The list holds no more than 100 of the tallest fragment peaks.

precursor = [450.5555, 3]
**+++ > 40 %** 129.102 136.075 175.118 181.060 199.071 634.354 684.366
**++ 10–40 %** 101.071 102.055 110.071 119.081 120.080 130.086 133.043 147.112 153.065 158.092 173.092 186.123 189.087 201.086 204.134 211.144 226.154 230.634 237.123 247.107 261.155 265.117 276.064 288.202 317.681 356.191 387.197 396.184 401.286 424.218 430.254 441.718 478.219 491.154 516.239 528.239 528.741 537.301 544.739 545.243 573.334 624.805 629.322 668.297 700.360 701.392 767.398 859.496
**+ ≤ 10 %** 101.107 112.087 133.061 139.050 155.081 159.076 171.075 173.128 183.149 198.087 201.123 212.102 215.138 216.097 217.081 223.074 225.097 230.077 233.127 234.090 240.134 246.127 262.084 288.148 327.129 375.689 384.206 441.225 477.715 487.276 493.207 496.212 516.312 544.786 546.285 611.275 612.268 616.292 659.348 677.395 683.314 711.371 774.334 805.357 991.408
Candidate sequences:
* TC[+57.0215]DNPKPLYGGK [almost certain]
Molecular formula: C58H92N16O19S
Error: +0.1 ppm
Intensity explained: 30%
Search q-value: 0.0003
Protein match: Uncharacterized protein LOC116292757 (LOC116292757, A0A6P8HHW8)
Position in protein: 1466-1477
Precursor neutral mass: 1348.645 Da
Order taken from the database: P5-K6
Fragment assignments: 101.107 -> immonium K, 129.102 -> y1-18, 130.086 -> y1-17, 133.043 -> immonium C(cam), 136.075 -> immonium Y, 147.112 -> y1, 186.123 -> y2-18, 204.134 -> y2, 234.090 -> a2, 261.155 -> y3, 262.084 -> b2, 317.681 -> y6^2, 327.129 -> DNP internal, 424.218 -> y4, 430.254 -> y8^2, 487.276 -> y9^2, 491.154 -> b4, 537.301 -> y5, 544.786 -> y10^2, 616.292 -> y11-17^2, 624.805 -> y11^2, 634.354 -> y6, 859.496 -> y8

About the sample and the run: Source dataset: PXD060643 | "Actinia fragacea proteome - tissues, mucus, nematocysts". organism=Actinia fragacea. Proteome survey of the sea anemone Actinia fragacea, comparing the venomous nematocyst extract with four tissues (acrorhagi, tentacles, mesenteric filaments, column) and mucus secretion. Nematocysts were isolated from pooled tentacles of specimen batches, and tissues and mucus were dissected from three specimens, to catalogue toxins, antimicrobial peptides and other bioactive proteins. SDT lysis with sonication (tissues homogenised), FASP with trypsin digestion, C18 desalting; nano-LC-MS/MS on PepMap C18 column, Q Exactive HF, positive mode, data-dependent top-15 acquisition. Cleavage enzyme: trypsin. The measurements were made on Q Exactive HF.